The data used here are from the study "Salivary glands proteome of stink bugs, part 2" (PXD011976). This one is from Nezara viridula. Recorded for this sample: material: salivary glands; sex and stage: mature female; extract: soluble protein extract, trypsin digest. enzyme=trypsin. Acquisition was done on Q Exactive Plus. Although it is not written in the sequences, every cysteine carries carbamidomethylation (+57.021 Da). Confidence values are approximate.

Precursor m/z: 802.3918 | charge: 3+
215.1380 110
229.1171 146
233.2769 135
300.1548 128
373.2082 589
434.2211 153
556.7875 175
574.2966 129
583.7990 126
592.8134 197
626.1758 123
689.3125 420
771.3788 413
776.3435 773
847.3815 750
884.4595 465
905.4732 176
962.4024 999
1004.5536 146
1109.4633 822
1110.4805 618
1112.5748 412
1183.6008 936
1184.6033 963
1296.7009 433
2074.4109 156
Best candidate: NTTFHGILLDALFDASSDNPEK
Est. probability: 0.90
PTMs: none | Molecular formula: C106H161N27O37 | Monoisotopic mass: 2404.1547 Da | Precursor mass error: -0.5 ppm | Matched intensity: 83% | Backbone bonds with an ion: 10 of 21 | Precursor neutral mass: 2404.154 Da
Fragment matches: 229.12 internal LD, 300.15 internal LDA, 373.21 y3, 434.22 b8-NH3++, 556.79 b10++, 583.80 b11-NH3++, 689.31 y6, 771.38 b7, 776.34 y7, 847.38 y8, 884.46 b8, 962.40 y9, 1109.46 y10, 1112.57 b10, 1183.60 b11, 1184.60 b11 isotope, 1296.70 b12